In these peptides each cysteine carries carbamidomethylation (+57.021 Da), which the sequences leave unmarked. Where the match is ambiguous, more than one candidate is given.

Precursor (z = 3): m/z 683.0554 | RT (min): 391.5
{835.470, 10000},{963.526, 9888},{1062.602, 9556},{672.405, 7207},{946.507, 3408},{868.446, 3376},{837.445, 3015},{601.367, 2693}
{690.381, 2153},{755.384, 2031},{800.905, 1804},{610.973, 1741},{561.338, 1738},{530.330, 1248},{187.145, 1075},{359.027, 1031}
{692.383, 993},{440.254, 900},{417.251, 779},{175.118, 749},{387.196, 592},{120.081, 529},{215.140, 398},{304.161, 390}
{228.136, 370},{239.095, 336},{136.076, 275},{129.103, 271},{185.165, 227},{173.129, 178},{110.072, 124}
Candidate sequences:
1. TLGSVVSELVVQYAALLER (0.99)
Modified residues: none
Elemental formula: C92H155N23O29
Calculated monoisotopic mass: 2046.1361 Da
Mass error: +4.0 ppm
Matched intensity: 74%
Cleavages seen: 10 of 18
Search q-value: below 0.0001
Source protein: Phosphoacetylglucosamine mutase (BN1205_081620, B9QEX2)
Species: Toxoplasma gondii
Observed mass: 2046.144 Da
Interpreted peaks: 136.076 Y immonium, 175.118 y1, 187.145 a2, 215.140 b2, 228.136 int(VQ), 304.161 y2, 417.251 y3, 440.254 b5-H2O, 530.330 y4, 601.367 y5, 672.405 y6, 755.384 b8-H2O, 835.470 y7, 946.507 y8-NH3, 963.526 y8, 1062.602 y9

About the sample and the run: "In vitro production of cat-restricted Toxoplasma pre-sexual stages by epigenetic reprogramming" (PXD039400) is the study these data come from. The study's record names Homo sapiens and Toxoplasma gondii RH. Cleaved with trypsin. The data come from Q Exactive HF.